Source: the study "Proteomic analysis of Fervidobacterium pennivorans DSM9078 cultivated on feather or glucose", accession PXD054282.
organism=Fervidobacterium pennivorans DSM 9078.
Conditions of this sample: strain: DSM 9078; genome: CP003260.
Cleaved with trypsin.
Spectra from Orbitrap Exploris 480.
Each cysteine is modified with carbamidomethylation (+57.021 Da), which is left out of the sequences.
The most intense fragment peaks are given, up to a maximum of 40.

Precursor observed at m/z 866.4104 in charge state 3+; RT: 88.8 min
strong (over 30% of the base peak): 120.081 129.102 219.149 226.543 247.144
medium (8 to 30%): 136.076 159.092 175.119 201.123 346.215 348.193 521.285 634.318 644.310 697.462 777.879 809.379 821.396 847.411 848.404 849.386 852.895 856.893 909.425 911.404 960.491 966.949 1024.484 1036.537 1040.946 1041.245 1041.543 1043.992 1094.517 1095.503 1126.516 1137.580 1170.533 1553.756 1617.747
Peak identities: 120.081 immonium F | 175.119 y1 | 201.123 VT internal | 219.149 a2 | 247.144 b2 | 346.215 b3 | 348.193 FVT internal | 521.285 y4 | 809.379 y13^2 | 847.411 y7-64 | 852.895 y14^2 | 909.425 y15^2 | 911.404 y7 | 960.491 y8-64 | 966.949 y16^2 | 1024.484 y8 | 1094.517 y19-64^2 | 1126.516 y19^2 | 1137.580 y9 | 1553.756 y13-64 | 1617.747 y13
Assignment: VFVTAM[Oxidation]DISPMDHLLM[Oxidation]QDAFQR
Reliability: 99%
PTMs: oxidation on M6 and oxidation on M16
Monoisotopic mass: 2596.2124 Da
Error: -1.2 ppm
Intensity explained: 64%
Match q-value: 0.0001
Taxon: Fervidobacterium pennivorans
Measured neutral mass: 2596.209 Da
Order not fixed by the main ion series: V1-F2, T4-M6, P10-H13, M16-D18, A19-Q21